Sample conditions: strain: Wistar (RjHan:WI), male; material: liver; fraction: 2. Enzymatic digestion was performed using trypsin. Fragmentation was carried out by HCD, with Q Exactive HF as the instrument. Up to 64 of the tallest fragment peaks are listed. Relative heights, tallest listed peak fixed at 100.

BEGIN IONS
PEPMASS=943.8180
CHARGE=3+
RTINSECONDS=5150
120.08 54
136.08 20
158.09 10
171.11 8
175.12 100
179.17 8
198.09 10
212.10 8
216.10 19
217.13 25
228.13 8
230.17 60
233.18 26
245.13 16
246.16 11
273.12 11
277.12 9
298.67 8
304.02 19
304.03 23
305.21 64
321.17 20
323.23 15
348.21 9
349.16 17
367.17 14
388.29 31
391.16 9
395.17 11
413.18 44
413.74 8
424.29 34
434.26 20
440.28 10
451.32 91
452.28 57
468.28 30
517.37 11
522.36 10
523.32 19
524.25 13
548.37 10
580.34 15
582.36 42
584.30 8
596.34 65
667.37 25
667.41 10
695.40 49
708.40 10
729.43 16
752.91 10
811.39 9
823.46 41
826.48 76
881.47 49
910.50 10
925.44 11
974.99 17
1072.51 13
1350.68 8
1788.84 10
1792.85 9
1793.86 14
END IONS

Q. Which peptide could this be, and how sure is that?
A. (tmtpro)-FAGSVDPTMDK(tmtpro)FNSSIAYDR [secure]

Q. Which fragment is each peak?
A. 120.08 is imm(F) | 136.08 is imm(Y) | 158.09 is y1-NH3 | 175.12 is y1 | 198.09 is internal AGS-H2O | 216.10 is internal AGS | 273.12 is y2-NH3 | 305.21 is tag ion | 424.29 is a1 | 452.28 is b1 | 523.32 is b2 | 524.25 is y4 | 580.34 is b3 | 667.37 is b4 | 695.40 is internal DK(tmtpro)F | 752.91 is y10²⁺ | 811.39 is y7 | 881.47 is b6 | 925.44 is y8 | 974.99 is y14²⁺ | 1072.51 is y9

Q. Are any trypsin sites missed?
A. Yes; the enzyme missed 1, after K11.